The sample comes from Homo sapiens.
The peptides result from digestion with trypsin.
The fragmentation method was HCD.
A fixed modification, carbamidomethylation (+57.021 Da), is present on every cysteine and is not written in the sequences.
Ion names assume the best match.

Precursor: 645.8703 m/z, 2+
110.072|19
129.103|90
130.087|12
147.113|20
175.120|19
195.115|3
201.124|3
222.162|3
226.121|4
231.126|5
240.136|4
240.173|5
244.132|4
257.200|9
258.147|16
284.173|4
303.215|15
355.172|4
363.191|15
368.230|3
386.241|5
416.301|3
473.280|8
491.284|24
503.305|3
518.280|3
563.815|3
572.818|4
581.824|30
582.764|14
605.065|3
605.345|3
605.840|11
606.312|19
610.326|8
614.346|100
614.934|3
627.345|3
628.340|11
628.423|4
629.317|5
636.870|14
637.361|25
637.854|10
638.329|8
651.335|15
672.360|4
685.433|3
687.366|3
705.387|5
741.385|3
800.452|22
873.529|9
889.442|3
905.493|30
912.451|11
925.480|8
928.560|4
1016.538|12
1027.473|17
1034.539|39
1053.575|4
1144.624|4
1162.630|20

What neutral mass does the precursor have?
1289.726 Da, the result of (m/z minus 1.00728) times 2.

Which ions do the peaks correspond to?
147.113: y1 +K | 363.191: y3 +SE | 491.284: y4 +K | 606.312: y5 +D | 705.387: y6 +V | 905.493: y8 +SL | 1034.539: y9 +E | 1162.630: y10 +K | 581.824: y10^2 | 257.200: b2 +KK | 386.241: b3 +E | 473.280: b4 +S | 685.433: b6 +LV | 800.452: b7 +D | 928.560: b8 +K | 1144.624: b10 +SE | 572.818: b10^2 | 129.103: y1-18 | 130.087: y1-17 | 258.147: y2-18 | 687.366: y6-18 | 1016.538: y9-18 | 240.173: b2-17 | 368.230: b3-18 | 563.815: b10-18^2 | 636.870: precursor-18^2 | 637.361: precursor-17^2 | 201.124: internal-SL | 244.132: internal-DK

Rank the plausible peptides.
- KKESLVDKSEK, probability 99%

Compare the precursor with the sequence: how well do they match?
+5.4 ppm, based on a calculated m/z of 645.8668.

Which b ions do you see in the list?
b2, b3, b4, b6, b7, b8 and b10.